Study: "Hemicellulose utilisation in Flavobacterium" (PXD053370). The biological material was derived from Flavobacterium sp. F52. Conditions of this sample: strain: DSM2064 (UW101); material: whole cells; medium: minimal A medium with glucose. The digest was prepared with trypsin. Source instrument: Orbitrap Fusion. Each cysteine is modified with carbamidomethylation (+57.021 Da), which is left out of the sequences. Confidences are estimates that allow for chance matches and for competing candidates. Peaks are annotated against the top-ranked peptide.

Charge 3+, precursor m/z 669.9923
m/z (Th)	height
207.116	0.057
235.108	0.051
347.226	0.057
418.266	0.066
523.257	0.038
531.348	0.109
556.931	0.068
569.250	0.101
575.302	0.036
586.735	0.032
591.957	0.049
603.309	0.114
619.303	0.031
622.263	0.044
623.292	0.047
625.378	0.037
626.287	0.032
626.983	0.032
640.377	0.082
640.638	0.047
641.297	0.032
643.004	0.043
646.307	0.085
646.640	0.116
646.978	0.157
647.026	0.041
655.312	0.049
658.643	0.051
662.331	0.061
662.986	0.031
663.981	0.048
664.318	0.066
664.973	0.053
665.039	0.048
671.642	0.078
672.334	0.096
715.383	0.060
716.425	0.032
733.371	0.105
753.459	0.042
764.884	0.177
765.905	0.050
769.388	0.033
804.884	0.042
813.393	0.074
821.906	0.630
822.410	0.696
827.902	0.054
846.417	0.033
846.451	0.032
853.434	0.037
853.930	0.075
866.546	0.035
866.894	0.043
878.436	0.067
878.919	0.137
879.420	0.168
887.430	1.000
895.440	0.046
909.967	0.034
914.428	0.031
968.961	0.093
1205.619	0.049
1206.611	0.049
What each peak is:
* 207.116 = a(2)
* 235.108 = b(2)
* 347.226 = y(3)
* 418.266 = y(4)
* 531.348 = y(5)
* 591.957 = y(16)^3
* 603.309 = y(11)^2
* 646.307 = y(17)^3
* 646.640 = y(17)^3 iso1
* 646.978 = y(17)^3 iso2
* 663.981 = prec-H2O^3
* 664.318 = prec-NH3^3
* 716.425 = y(7)
* 764.884 = y(14)^2
* 813.393 = y(15)-NH3^2
* 821.906 = y(15)^2
* 822.410 = y(15)^2 iso1
* 878.436 = y(16)-H2O^2
* 878.919 = y(16)-NH3^2
* 879.420 = y(16)-NH3^2 iso1
* 887.430 = y(16)^2
* 968.961 = y(17)^2
* 1205.619 = y(11)
Proposed sequence: AYMNSVHPDYNNAIASLK
Confidence: 0.99
Chemical formula: C88H134N24O28S | Monoisotopic mass: 2006.9520 Da | Error: +1.5 ppm | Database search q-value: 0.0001 | Neutral mass: 2006.955 Da